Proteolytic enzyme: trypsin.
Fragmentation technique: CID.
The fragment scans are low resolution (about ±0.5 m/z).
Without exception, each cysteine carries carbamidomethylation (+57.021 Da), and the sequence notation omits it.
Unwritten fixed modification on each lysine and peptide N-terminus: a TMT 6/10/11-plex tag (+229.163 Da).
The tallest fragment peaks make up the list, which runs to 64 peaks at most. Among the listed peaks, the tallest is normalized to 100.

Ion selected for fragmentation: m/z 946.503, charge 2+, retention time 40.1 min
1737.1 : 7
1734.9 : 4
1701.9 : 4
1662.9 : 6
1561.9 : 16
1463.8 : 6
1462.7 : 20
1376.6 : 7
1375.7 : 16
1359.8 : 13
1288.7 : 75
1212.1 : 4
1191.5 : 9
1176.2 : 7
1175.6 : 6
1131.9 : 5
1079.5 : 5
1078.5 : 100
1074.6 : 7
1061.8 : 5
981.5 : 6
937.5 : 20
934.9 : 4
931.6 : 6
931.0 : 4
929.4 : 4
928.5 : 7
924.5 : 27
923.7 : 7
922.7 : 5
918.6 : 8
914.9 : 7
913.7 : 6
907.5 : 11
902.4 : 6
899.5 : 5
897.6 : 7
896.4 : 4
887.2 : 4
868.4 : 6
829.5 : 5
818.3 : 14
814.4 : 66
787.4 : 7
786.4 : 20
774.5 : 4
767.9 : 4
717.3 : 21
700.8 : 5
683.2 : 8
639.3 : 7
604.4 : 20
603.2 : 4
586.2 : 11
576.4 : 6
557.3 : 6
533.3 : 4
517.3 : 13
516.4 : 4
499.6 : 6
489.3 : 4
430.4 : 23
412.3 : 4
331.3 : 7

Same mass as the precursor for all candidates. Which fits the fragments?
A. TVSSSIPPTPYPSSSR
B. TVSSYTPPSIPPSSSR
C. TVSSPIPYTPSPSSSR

C
The counts of b and y ions that match are 10 for A, 12 for B and 18 for C.

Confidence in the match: 0.99
Fragment assignments:
* 412.3 = b2-H2O
* 430.4 = b2
* 489.3 = a3
* 516.4 = y5-NH3
* 517.3 = b3
* 533.3 = y5
* 576.4 = a4
* 586.2 = b4-H2O
* 603.2 = y6-NH3
* 604.4 = b4
* 717.3 = y7
* 786.4 = a6
* 814.4 = b6
* 818.3 = y8
* 937.5 = parent-H2O(2+)
* 981.5 = y9
* 1074.6 = b8
* 1078.5 = y10
* 1079.5 = y10 isotope
* 1175.6 = b9
* 1191.5 = y11
* 1288.7 = y12
* 1359.8 = b11
* 1375.7 = y13
* 1376.6 = y13 isotope
* 1462.7 = y14
* 1463.8 = y14 isotope
* 1561.9 = y15